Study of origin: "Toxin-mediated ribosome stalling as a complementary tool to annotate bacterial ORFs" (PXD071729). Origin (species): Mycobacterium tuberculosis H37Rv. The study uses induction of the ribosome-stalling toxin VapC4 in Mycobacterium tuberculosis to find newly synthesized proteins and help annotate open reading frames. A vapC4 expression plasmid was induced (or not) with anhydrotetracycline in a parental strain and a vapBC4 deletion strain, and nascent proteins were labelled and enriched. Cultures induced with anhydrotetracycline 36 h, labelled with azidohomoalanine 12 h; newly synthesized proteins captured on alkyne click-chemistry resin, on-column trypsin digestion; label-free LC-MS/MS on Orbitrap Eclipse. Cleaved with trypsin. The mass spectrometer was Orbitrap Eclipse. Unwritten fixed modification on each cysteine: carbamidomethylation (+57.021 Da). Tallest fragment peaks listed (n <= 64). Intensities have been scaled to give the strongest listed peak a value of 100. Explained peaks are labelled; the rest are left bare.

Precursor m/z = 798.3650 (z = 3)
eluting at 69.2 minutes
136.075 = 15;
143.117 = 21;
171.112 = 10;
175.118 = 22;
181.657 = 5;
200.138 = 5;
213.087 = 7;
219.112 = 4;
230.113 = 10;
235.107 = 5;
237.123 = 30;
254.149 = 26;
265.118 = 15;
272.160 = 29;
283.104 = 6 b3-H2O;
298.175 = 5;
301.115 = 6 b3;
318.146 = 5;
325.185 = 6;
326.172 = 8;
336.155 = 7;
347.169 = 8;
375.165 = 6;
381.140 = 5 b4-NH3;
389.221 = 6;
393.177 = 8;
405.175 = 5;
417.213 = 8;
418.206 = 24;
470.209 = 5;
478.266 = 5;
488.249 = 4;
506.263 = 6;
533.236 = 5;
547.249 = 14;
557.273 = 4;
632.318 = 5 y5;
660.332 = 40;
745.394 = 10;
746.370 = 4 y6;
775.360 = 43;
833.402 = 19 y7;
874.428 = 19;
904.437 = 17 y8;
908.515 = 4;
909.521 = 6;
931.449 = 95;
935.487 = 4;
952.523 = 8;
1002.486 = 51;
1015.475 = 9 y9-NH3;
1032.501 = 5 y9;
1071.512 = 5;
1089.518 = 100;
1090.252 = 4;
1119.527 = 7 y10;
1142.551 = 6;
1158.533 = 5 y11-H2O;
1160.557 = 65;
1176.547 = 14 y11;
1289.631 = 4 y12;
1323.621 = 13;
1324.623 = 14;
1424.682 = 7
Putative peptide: QGDPLDTETM(+15.99)LGSQASNDQLEK (very likely, 90%)
Chemical formula: C96H157N27O42S | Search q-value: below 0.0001 | Species: Mycobacterium tuberculosis | Observed mass: 2392.073 Da | Residues whose order the peaks leave open: Q1-D3, P4-M10, D18-K22